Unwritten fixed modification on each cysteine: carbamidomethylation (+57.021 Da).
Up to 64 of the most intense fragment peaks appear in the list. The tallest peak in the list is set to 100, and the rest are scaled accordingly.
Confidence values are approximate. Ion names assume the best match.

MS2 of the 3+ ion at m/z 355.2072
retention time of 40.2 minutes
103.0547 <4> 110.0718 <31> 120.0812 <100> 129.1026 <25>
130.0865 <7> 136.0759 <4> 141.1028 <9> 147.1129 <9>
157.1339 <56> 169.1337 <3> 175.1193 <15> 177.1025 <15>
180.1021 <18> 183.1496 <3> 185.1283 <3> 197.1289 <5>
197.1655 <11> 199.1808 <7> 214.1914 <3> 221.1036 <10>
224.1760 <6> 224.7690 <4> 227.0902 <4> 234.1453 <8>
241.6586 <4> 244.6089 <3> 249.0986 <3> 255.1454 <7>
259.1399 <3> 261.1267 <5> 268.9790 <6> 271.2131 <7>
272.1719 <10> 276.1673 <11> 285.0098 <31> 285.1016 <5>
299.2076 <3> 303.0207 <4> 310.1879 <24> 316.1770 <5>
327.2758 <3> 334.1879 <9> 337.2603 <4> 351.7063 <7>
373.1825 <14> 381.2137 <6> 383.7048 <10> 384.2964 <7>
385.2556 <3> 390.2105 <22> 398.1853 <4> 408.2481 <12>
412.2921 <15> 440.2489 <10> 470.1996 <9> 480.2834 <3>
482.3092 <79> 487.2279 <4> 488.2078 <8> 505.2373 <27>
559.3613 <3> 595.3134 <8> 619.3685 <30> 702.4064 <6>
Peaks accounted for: 110.0718 imm H, 157.1339 a2, 175.1193 y1, 185.1283 b2, 241.6586 y4^2+, 255.1454 y2-17, 272.1719 y2, 310.1879 y5^2+, 351.7063 y6-64^2+, 383.7048 y6^2+, 385.2556 y3, 398.1853 internal-IM[+15.9949]H, 408.2481 y7-64^2+, 440.2489 y7^2+, 482.3092 y4, 619.3685 y5, 702.4064 y6-64
Interpretation: AIIM[+15.9949]HPLPR, secure, 99%
PTMs: oxidation on M4
Precursor mass error: -1.0 ppm
Bond coverage: 7 of 8

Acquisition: The study asks how loss of mitochondrial tRNA and ribosomal protein genes has reshaped the mitochondrial translation machinery, by comparing proteomes of purified mitochondria, purified chloroplasts and total leaf tissue across flowering plants with different mitochondrial gene content. Two biological replicates were taken per species and sample type. This subset holds the Arabidopsis thaliana purified chloroplast replicates. The sample: organism: Arabidopsis thaliana; strain: Col-0; material: purified chloroplasts from rosette leaves; time: about 9 weeks after sowing; medium: potting mix, short day (10 h light); extract: PreOmics iST lysis, S-trap tryptic digest. The enzyme used for digestion was trypsin. MS/MS on Q Exactive HF, fragmentation by HCD.